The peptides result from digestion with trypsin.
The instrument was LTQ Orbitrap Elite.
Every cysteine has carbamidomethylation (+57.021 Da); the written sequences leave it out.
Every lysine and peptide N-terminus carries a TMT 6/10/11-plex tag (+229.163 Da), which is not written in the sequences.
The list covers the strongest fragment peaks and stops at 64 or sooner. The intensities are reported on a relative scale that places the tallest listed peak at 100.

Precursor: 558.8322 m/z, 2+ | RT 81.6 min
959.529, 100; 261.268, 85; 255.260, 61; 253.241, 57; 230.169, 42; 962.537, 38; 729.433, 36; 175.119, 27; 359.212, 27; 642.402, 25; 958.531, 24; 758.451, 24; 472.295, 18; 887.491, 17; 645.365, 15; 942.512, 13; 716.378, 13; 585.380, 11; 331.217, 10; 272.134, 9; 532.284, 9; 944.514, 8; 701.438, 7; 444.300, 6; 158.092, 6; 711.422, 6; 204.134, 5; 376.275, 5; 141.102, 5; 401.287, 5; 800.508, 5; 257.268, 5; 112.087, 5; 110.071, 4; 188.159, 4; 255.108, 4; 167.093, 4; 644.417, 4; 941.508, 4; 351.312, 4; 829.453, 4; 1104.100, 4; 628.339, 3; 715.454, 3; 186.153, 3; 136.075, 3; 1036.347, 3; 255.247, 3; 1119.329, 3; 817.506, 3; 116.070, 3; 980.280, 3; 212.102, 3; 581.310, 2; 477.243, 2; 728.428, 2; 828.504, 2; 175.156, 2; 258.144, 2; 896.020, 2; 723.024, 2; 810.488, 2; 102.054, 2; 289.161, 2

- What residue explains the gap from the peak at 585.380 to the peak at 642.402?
  Observed 57.022, residue mass 57.021, matched to glycine (G).

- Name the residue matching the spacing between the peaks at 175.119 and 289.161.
  It works out to 114.042, which fits asparagine (N) (residue mass 114.043).

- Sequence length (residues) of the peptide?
  The peptide is 8 residues long.

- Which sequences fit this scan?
  - EILGSVNR	0.99

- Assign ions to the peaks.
  imm. E: 102.054
imm. R-NH3: 112.087
y1-NH3: 158.092
y1: 175.119
cleaved tag: 230.169
internal LGS: 258.144
y2-NH3: 272.134
y2: 289.161
a1: 331.217
b1: 359.212
a2: 444.300
b2: 472.295
y5: 532.284
b3: 585.380
y6-NH3: 628.339
b4: 642.402
y6: 645.365
a5: 701.438
b5-H2O: 711.422
b5: 729.433
y7: 758.451
a6: 800.508
b6-H2O: 810.488
b6: 828.504

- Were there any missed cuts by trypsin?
  Missed cleavages: none.

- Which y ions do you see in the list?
  y1, y2, y5, y6 and y7.

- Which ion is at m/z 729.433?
  The ion b5 gives the peak at m/z 729.433; it corresponds to the first 5 residues (EILGS), charge 1+.